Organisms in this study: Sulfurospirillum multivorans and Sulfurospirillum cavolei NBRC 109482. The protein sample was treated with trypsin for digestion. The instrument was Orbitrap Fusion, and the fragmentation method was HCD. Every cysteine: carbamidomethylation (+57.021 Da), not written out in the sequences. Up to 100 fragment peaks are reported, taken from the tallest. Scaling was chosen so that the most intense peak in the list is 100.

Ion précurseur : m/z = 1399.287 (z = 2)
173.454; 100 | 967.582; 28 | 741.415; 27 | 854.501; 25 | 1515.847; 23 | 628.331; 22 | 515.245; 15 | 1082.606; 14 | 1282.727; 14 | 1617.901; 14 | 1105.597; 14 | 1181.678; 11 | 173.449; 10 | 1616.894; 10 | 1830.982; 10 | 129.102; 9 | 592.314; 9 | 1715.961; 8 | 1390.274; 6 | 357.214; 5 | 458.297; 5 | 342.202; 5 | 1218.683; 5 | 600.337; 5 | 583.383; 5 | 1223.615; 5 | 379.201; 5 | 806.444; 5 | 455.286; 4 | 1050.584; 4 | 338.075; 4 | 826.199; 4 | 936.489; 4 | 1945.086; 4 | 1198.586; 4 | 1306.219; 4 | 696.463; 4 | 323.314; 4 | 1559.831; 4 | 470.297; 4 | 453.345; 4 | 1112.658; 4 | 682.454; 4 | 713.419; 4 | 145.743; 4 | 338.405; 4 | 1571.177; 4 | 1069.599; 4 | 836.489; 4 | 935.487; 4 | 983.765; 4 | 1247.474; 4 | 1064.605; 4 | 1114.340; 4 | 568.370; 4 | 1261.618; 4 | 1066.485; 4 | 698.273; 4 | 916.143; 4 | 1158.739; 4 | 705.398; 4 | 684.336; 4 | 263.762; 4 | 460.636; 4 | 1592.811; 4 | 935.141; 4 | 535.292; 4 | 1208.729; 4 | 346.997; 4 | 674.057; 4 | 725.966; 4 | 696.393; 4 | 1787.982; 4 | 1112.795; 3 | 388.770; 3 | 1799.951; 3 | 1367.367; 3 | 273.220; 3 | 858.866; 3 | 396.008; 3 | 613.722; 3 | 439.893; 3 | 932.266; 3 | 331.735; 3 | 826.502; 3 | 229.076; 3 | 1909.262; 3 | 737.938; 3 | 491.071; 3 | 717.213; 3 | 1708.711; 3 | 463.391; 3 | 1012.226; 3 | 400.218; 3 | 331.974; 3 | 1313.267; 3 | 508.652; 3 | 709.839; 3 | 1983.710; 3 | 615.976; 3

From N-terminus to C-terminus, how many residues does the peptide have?
Length: 27 residues.

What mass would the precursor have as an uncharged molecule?
Applying (m/z − 1.00728) × 2 yields 2796.559 Da.

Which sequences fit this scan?
GDVKDILLLDVTPLSLGIETLGGVMTK - confident, 99%

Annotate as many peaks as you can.
129.10	y1-H2O
342.20	DIL internal
357.21	KDI internal
379.20	y3
400.22	b4
453.35	ILLL internal
455.29	DILL internal
470.30	KDIL internal
515.25	b5
535.29	y5
592.31	y6
600.34	a6
628.33	b6
705.40	y7
713.42	a7
741.42	b7
806.44	y8
826.50	a8
836.49	b8-H2O
854.50	b8
935.49	y9
936.49	y9 isotope
967.58	b9
1064.61	b10-H2O
1082.61	b10
1105.60	y11
1181.68	b11
1218.68	y12
1282.73	b12
1313.27	y25 2+
1390.27	precursor-H2O 2+
1515.85	y15
1616.89	y16
1617.90	y16 isotope
1715.96	y17
1830.98	y18

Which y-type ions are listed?
y3, y5, y6, y7, y8, y9, y11, y12, y15, y16, y17, y18 and y25.

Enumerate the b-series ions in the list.
b4, b5, b6, b7, b8, b9, b10, b11 and b12.

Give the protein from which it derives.
Chaperone protein DnaK (dnaK, A0AA86AMD5, Sulfurospirillum multivorans), residues 378 to 404.

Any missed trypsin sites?
Yes, 1; the enzyme did not cut after K4.